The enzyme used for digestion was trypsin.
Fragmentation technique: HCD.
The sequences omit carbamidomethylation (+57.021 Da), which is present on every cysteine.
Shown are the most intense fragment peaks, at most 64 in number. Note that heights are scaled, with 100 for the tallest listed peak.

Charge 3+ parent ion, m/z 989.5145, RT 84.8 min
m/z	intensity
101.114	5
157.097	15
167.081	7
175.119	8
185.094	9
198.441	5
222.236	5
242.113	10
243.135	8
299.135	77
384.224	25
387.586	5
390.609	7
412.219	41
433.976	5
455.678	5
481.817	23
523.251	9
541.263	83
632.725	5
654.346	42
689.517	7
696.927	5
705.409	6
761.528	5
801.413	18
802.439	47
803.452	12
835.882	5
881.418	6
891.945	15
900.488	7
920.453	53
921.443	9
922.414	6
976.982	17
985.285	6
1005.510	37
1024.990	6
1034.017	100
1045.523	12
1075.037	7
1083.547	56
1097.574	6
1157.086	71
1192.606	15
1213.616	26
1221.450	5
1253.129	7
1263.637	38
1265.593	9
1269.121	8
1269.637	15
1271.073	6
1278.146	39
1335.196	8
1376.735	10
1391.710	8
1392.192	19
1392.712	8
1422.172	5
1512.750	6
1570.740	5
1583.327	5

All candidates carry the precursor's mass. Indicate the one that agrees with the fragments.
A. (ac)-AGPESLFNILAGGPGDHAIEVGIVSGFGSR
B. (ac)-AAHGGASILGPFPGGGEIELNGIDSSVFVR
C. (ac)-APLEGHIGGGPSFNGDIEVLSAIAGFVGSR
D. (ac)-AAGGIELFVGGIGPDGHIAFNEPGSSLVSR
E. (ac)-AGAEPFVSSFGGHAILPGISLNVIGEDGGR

Best fit: D
Count the b and y ions that match: 2 for A, 4 for B, 2 for C, 24 for D and 2 for E.

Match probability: 90%
Peak annotations: a2 (157.097); b2-H2O (167.081); y1 (175.119); b2 (185.094); b3 (242.113); int IE (243.135); b4 (299.135); a5 (384.224); b5 (412.219); b6-H2O (523.251); b6 (541.263); b7 (654.346); b8 (801.413); y8 (802.439); y17²⁺ (891.945); b9 (900.488); y18²⁺ (920.453); y19²⁺ (976.982); y20²⁺ (1005.510); y21²⁺ (1034.017); y10 (1045.523); y22-NH3²⁺ (1075.037); y22²⁺ (1083.547); y23²⁺ (1157.086); y11 (1192.606); y24²⁺ (1213.616); y12 (1263.637); y25-NH3²⁺ (1269.637); y25²⁺ (1278.146); y13 (1376.735); y28²⁺ (1391.710)